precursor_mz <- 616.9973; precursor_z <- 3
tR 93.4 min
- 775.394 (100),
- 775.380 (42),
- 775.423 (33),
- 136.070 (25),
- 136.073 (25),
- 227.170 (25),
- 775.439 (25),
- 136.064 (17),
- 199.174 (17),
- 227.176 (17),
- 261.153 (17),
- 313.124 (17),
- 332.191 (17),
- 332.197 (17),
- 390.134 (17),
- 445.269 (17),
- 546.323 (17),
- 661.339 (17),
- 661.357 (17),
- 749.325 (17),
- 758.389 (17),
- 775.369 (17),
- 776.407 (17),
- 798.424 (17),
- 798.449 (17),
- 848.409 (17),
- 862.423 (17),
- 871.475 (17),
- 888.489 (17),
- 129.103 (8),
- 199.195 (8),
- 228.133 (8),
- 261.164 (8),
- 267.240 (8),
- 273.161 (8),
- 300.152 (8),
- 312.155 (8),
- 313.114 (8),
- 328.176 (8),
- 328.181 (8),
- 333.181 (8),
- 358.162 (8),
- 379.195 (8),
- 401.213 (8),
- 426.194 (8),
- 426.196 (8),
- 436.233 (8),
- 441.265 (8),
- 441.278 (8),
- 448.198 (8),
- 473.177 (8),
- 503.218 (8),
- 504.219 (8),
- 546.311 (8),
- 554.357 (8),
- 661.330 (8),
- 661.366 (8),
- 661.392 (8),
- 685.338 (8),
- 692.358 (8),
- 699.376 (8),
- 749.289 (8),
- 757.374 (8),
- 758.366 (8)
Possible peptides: {"LLVDLEDYLNDTLANK": "secure"}
PTMs: none; Chemical formula: C82H133N19O29; Precursor error: +9.9 ppm; Matched intensity: 35%; Cleavages seen: 11 of 15; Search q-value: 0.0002; Residues whose order the peaks leave open: V3-D4, E6-D7, N15-K16
Identified fragments:
y7	775.39
imm. Y	136.07
b2	227.18
y2	261.15
y3	332.19
y4	445.27
y5	546.32
y6	661.36
b7	798.42
y8	888.49
y1-H2O	129.10
int. DLE	358.16
y7-H2O++	379.20
y8-NH3++	436.23
b4	441.27
b5	554.36
y7-H2O	757.37
y7-NH3	758.37

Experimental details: Organism of origin: Chlamydomonas reinhardtii. Protease used: trypsin. Spectra were acquired on TripleTOF 5600.